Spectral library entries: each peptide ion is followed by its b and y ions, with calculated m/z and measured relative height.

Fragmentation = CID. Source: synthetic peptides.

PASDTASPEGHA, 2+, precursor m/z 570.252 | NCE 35
169.097 21 <b2>
227.114 42 <y2>
256.129 104 <b3>
284.135 83 <y3>
371.156 250 <b4>
385.177 21 <y8 2+>
442.691 21 <y9 2+>
472.204 146 <b5>
486.207 42 <y10 2+>
510.231 479 <y5>
521.725 229 <y11 2+>
525.728 1000 <b11 2+>
543.241 271 <b6>
597.263 479 <y6>
630.273 146 <b7>
668.300 375 <y7>
769.348 333 <y8>
856.368 83 <b9>
884.374 104 <y9>
913.390 62 <b10>
971.406 583 <y10>
1042.444 83 <y11>

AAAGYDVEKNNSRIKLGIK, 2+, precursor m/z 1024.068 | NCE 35
317.218 10 <y3>
430.302 80 <y4>
434.203 20 <b5>
549.230 50 <b6>
558.397 30 <y5>
571.854 10 <y10 2+>
635.901 50 <y11 2+>
648.299 30 <b7>
671.481 20 <y6>
688.831 20 <b13 2+>
700.423 30 <y12 2+>
749.957 380 <y13 2+>
777.341 50 <b8>
807.470 30 <y14 2+>
809.421 120 <b15 2+>
827.583 30 <y7>
865.963 190 <b16 2+>
889.002 60 <y15 2+>
894.474 160 <b17 2+>
905.436 30 <b9>
914.615 40 <y8>
917.513 110 <y16 2+>
951.016 1000 <b18 2+>
953.031 200 <y17 2+>
988.550 60 <y18 2+>

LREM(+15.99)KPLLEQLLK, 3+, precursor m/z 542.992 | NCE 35
260.197 91 <y2>
270.192 91 <b2>
337.686 91 <b5 2+>
372.237 91 <y6 2+>
386.213 91 <b6 2+>
399.235 227 <b3>
428.779 136 <y7 2+>
442.755 227 <b7 2+>
477.305 1000 <y8 2+>
499.297 227 <b8 2+>
501.340 136 <y4>
546.270 91 <b4>
563.818 182 <b9 2+>
614.870 182 <y10 2+>
627.847 227 <b10 2+>
630.382 318 <y5>
674.365 591 <b5>
684.389 591 <b11 2+>
740.931 455 <b12 2+>
743.466 636 <y6>
856.550 227 <y7>
953.603 364 <y8>

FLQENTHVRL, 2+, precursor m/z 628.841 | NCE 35
261.160 125 <b2>
288.203 458 <y2>
370.214 42 <y6 2+>
387.271 417 <y3>
389.218 125 <b3>
434.735 28 <y7 2+>
498.765 736 <y8 2+>
518.261 97 <b4>
524.330 375 <y4>
555.307 431 <y9 2+>
563.294 1000 <b9 2+>
733.352 56 <b6>
739.421 486 <y6>
868.464 694 <y7>
870.410 236 <b7>
969.479 389 <b8>
996.522 514 <y8>

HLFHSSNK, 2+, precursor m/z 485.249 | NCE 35
147.113 30 <y1>
251.150 580 <b2>
261.156 60 <y2>
286.643 10 <y5 2+>
311.658 20 <b5 2+>
348.188 60 <y3>
355.174 20 <b6 2+>
360.177 20 <y6 2+>
398.219 100 <b3>
412.196 110 <b7 2+>
416.719 130 <y7 2+>
435.220 120 <y4>
535.278 70 <b4>
572.279 160 <y5>
622.310 50 <b5>
709.342 90 <b6>
719.347 1000 <y6>
823.385 180 <b7>
832.431 220 <y7>

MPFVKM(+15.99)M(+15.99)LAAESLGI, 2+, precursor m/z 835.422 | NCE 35
302.207 30 <y3>
376.169 150 <b3>
389.239 120 <y4>
449.205 20 <b7 2+>
475.237 140 <b4>
505.747 20 <b8 2+>
518.282 210 <y5>
541.266 40 <b9 2+>
576.784 120 <b10 2+>
589.319 220 <y6>
603.332 130 <b5>
641.306 390 <b11 2+>
660.356 230 <y7>
684.822 650 <b12 2+>
721.375 200 <y13 2+>
741.364 1000 <b13 2+>
750.368 50 <b6>
769.874 830 <b14 2+>
773.440 100 <y8>
897.403 90 <b7>
920.476 30 <y9>
1010.487 210 <b8>
1067.511 90 <y10>
1081.524 400 <b9>
1152.561 370 <b10>
1195.606 230 <y11>
1281.604 400 <b11>
1294.675 130 <y12>
1368.636 90 <b12>
1441.743 50 <y13>

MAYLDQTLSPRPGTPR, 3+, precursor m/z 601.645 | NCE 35
175.119 38 <y1>
203.085 50 <b2>
342.201 50 <y6 2+>
366.148 162 <b3>
373.219 25 <y3>
390.727 88 <y7 2+>
430.241 25 <y4>
434.243 425 <y8 2+>
479.232 125 <b4>
490.785 62 <y9 2+>
527.294 88 <y5>
541.309 88 <y10 2+>
594.259 62 <b5>
605.339 25 <y11 2+>
638.821 25 <b11 2+>
662.852 700 <y12 2+>
683.395 25 <y6>
687.348 25 <b12 2+>
719.394 550 <y13 2+>
722.318 38 <b6>
766.382 38 <b14 2+>
780.448 150 <y7>
800.926 1000 <y14 2+>
814.909 38 <b15 2+>
823.365 25 <b7>
836.444 250 <y15 2+>
936.450 88 <b8>
1023.482 25 <b9>

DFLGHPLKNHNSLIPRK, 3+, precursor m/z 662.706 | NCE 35
263.103 196 <b2>
313.721 36 <y5 2+>
334.164 36 <b6 2+>
357.237 36 <y6 2+>
376.187 89 <b3>
390.706 18 <b7 2+>
400.267 304 <y3>
414.259 161 <y7 2+>
433.208 71 <b4>
482.788 161 <y8 2+>
511.775 71 <b9 2+>
513.351 411 <y4>
539.809 268 <y9 2+>
570.267 768 <b5>
580.304 500 <b10 2+>
603.857 179 <y10 2+>
626.435 607 <y5>
637.325 572 <b11 2+>
667.320 36 <b6>
680.841 214 <b12 2+>
708.925 1000 <y12 2+>
713.467 696 <y6>
737.383 304 <b13 2+>
777.455 304 <y13 2+>
780.404 161 <b7>
793.926 232 <b14 2+>
805.966 982 <y14 2+>
827.510 482 <y7>
842.452 54 <b15 2+>
862.508 464 <y15 2+>
908.499 125 <b8>
920.502 214 <b16 2+>
936.042 54 <y16 2+>
964.569 89 <y8>
1022.542 54 <b9>
1078.612 54 <y9>
1159.601 54 <b10>